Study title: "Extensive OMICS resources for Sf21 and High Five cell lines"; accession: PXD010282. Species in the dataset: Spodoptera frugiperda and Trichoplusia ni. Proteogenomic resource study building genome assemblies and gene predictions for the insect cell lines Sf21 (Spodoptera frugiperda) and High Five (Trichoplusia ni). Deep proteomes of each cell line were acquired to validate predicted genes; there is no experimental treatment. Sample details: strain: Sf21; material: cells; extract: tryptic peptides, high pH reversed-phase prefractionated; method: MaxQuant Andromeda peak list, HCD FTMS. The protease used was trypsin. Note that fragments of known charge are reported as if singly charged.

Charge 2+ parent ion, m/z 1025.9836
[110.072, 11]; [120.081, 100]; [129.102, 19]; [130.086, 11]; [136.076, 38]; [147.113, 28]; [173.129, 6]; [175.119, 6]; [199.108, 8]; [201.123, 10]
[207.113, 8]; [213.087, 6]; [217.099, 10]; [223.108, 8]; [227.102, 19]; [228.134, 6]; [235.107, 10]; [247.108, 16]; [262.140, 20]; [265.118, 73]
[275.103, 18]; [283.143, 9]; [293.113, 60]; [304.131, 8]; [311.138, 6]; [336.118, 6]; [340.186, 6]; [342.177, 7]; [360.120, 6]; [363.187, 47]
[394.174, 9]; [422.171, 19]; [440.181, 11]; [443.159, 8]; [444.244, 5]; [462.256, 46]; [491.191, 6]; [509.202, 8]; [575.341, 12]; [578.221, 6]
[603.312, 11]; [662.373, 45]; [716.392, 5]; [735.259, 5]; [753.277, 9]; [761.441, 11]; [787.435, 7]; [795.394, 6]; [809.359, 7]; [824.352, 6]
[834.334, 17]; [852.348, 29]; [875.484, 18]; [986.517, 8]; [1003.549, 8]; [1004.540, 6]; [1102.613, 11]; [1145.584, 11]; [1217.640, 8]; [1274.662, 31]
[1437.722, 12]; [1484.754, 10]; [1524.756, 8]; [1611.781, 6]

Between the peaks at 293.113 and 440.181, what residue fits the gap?
The gap comes to 147.068. The residue that fits is phenylalanine (F), residue mass 147.068.

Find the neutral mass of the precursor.
In daltons, 2049.953, from (m/z − 1.00728) × 2.

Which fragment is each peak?
120.081 is immonium F | 129.102 is y1-H2O | 130.086 is y1-NH3 | 136.076 is immonium Y | 147.113 is y1 | 173.129 is int SI-CO | 201.123 is int SI | 207.113 is int FS-CO | 217.099 is int FS-H2O | 228.134 is int VQ | 235.107 is int FS | 262.140 is y2 | 265.118 is a2 | 275.103 is b2-H2O | 283.143 is int YF-CO | 293.113 is b2 | 311.138 is int YF | 336.118 is int YGN[+0.9840] | 342.177 is int VQN | 363.187 is y3 | 422.171 is b3-H2O | 440.181 is b3 | 444.244 is y4-H2O | 462.256 is y4 | 509.202 is b4-H2O | 575.341 is y5 | 662.373 is y6 | 761.441 is y7 | 834.334 is b7 | 875.484 is y8 | 986.517 is y9-NH3 | 1003.549 is y9 | 1102.613 is y10 | 1217.640 is y11 | 1274.662 is y12 | 1437.722 is y13 | 1524.756 is y14 | 1611.781 is y15

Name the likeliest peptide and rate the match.
EYFSSYGN[+0.9840]VQNVSIVTDK (0.99)

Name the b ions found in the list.
b2, b3 and b7.

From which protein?
Heterogeneous nuclear ribonucleoprotein A1, A2/B1 homolog (LOC118269926, A0A2H1VBA5, Spodoptera frugiperda), residues 128 to 145; it is shared, with other genes numbering 1.